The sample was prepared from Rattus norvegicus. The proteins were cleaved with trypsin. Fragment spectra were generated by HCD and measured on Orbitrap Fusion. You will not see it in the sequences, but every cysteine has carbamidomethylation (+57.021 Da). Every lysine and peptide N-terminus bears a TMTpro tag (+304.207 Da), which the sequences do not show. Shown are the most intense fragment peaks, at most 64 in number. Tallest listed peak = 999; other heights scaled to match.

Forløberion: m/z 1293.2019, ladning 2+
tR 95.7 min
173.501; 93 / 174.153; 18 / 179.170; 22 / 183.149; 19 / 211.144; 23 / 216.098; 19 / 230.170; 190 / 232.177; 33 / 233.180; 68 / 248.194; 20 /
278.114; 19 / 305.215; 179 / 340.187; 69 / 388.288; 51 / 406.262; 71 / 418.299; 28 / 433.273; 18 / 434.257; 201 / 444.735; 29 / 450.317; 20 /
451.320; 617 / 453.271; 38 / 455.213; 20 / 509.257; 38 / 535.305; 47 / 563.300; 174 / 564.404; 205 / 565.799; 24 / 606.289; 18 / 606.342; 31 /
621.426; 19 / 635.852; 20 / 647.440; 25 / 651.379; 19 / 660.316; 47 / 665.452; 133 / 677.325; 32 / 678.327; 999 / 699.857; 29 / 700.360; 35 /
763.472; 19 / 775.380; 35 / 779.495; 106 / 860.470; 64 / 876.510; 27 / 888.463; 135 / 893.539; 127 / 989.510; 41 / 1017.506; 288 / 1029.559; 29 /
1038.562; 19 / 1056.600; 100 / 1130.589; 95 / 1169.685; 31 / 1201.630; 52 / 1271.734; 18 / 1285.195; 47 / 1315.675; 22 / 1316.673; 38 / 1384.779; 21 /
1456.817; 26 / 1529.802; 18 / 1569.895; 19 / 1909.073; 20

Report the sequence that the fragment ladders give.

The precursor ion (m/z 1293.2019, charge 2+) has a neutral mass of 2584.389 Da.

In the y series, reading runs from the C-terminus and begins at water plus a proton (19.018):
y1 451.320: +432.302 = K(+304.21)
y2 564.404: +113.084 = L/I
y3 665.452: +101.048 = T
y4 779.495: +114.043 = N
y5 893.539: +114.044 = N
y6 1056.600: +163.061 = Y
y7 1169.685: +113.085 = L/I
y9 1384.779: +215.094 = possibly N + T, or Q + S (order not shown)
From the last y ion to the whole peptide (MH+): 1200.62 = a gap, left open

In the b series, reading runs from the N-terminus and begins at a proton (1.007):
b1 434.257: +433.250 = E with the terminal +304.21
b2 563.300: +129.043 = E
b3 678.327: +115.027 = D
b4 775.380: +97.053 = P
b5 888.463: +113.083 = L/I
b6 1017.506: +129.043 = E
b7 1130.589: +113.083 = L/I
b8 1201.630: +71.041 = A
b9 1315.675: +114.045 = N
b11 1529.802: +214.127 = possibly L/I + T (order not shown)

Between the cleavages of b 1315.675 and y 1169.685, by the precursor mass: 101.04 = T

Matched to EEDPLELANTLYNNTIK, 2584.388 Da calc. Note that the steps do not separate L from I.

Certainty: almost certain
Fragment annotation: internal PL-CO (183.149) | internal PL (211.144) | internal NT (216.098) | internal YN (278.114) | cleaved tag (305.215) | internal PLE (340.187) | a1 (406.262) | b1 (434.257) | y1 (451.320) | internal PLEL (453.271) | internal EDPL (455.213) | a2 (535.305) | b2 (563.300) | y2 (564.404) | y3-H2O (647.440) | b3-H2O (660.316) | y3 (665.452) | b3 (678.327) | b4 (775.380) | y4 (779.495) | a5 (860.470) | y5-NH3 (876.510) | b5 (888.463) | y5 (893.539) | a6 (989.510) | b6 (1017.506) | y6 (1056.600) | b7 (1130.589) | y7 (1169.685) | b8 (1201.630) | b9 (1315.675) | y9 (1384.779) | b11 (1529.802)